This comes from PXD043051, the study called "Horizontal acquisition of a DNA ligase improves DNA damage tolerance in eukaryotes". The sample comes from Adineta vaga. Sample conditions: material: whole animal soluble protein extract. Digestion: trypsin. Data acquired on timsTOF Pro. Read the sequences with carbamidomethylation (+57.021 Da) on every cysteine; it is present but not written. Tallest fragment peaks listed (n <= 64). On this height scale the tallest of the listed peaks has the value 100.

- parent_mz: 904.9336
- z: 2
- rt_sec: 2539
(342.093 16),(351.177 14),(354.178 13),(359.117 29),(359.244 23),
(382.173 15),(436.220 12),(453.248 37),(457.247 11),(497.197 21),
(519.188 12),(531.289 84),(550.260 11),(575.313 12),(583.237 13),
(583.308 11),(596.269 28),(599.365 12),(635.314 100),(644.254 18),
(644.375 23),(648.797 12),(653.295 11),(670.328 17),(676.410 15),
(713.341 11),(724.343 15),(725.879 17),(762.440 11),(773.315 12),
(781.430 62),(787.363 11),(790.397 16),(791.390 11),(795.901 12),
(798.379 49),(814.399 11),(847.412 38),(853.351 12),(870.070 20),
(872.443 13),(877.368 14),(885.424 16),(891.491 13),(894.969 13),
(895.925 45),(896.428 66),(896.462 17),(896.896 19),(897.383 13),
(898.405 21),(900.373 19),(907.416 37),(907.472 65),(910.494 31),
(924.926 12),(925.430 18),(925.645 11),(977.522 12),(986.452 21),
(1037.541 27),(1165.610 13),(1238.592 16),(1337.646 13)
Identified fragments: 531.289 y5, 896.428 parent-NH3++, 781.430 y7, 895.925 parent-H2O++, 847.412 y16++, 359.117 GDEG internal, 1037.541 y10, 359.244 y3, 644.375 y6, 900.373 b9, 790.397 y15++, 583.237 b11++, 891.491 y8-H2O, 457.247 y4-NH3
Top hit: DNQIGDEGAQHLGDALR (0.98)
PTMs: none | Calculated mass: 1807.8449 Da | Share of listed intensity explained: 33% | Cleavages seen: 8 of 16 | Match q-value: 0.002 | Measured neutral mass: 1807.853 Da